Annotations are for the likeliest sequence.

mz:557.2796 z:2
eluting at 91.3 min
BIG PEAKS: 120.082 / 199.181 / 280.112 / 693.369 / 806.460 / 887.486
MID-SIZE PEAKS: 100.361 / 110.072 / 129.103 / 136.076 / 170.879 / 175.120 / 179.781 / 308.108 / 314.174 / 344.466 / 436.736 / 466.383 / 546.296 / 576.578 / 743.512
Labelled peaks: 175.120 is y1 +R | 546.296 is y5 | 693.369 is y6 +F | 806.460 is y7 +L | 308.108 is b2 +C[+57.0215]F | 280.112 is a2 | 120.082 is imm F
First choice: C[+57.0215]FLFGSNLR (0.99)
Modifications: carbamidomethylation on C1 | Molecular formula: C50H76N14O13S | Theoretical neutral mass: 1112.5437 Da | Precursor mass error: +0.8 ppm | Matched intensity: 53% | Cleavages seen: 4 of 8 | Specificity: one end was not made by the enzyme | Order taken from the database: C1-F2, G5-L8

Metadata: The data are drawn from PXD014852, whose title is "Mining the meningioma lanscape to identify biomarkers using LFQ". This one is from Homo sapiens. Snap-frozen tissue washed in PBS, lysed in 8 M urea with sonication, trypsin digested, C18 cleanup; 1 µg peptides on nano-LC Q Exactive, 240 min gradient, label-free DDA. The protease used was trypsin. MS instrument: Q Exactive | fragmentation: HCD.